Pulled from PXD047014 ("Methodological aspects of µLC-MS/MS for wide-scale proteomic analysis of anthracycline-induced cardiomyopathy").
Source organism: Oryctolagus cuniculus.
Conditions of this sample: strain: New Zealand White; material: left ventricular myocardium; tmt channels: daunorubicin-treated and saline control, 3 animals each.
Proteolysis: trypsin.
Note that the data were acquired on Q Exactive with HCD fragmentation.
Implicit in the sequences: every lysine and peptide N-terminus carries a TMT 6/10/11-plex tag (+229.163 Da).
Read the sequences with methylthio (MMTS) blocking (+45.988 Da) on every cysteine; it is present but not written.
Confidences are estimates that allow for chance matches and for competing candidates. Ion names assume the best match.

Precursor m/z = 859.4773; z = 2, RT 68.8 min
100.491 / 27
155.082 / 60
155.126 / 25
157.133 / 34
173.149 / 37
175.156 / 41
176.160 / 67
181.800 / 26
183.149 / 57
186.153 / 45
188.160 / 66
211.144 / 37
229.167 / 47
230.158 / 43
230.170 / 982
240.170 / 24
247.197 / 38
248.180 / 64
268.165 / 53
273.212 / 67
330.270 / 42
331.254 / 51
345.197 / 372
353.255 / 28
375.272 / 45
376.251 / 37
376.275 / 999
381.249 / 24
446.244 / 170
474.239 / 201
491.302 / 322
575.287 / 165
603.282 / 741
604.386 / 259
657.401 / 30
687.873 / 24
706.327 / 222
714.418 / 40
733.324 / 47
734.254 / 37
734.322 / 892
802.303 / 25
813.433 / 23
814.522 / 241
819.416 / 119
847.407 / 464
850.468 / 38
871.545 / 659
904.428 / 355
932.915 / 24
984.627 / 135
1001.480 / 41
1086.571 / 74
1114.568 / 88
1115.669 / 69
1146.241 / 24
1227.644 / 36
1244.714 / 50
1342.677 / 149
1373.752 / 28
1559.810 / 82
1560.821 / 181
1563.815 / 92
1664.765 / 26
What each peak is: 376.275 -> y1, 491.302 -> y2, 604.386 -> y3, 814.522 -> y5, 871.545 -> y6, 984.627 -> y7, 1115.669 -> y8, 1244.714 -> y9, 1373.752 -> y10, 345.197 -> b1, 474.239 -> b2, 603.282 -> b3, 734.322 -> b4, 847.407 -> b5, 904.428 -> b6, 1001.480 -> b7, 1114.568 -> b8, 1227.644 -> b9, 1342.677 -> b10, 446.244 -> a2, 575.287 -> a3, 706.327 -> a4, 819.416 -> a5, 1086.571 -> a8, 850.468 -> parent-H2O^2, 155.082 -> internal GP, 183.149 -> internal PI-CO, 211.144 -> internal PI, 268.165 -> internal IGP, 381.249 -> internal IGPI, 230.170 -> whole tag
Match: DEEMIGPIIDK
Confidence in the match: near certain, 99%
PTMs: only the fixed ones
Formula: C70[13C]8H130N14[15N]2O24S
Bonds covered: 10 of 10
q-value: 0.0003
Protein: Obg-like ATPase 1 (OLA1, G1SJZ4)
Protein positions: 175-185
Taxon: Oryctolagus cuniculus
Measured neutral mass: 1716.940 Da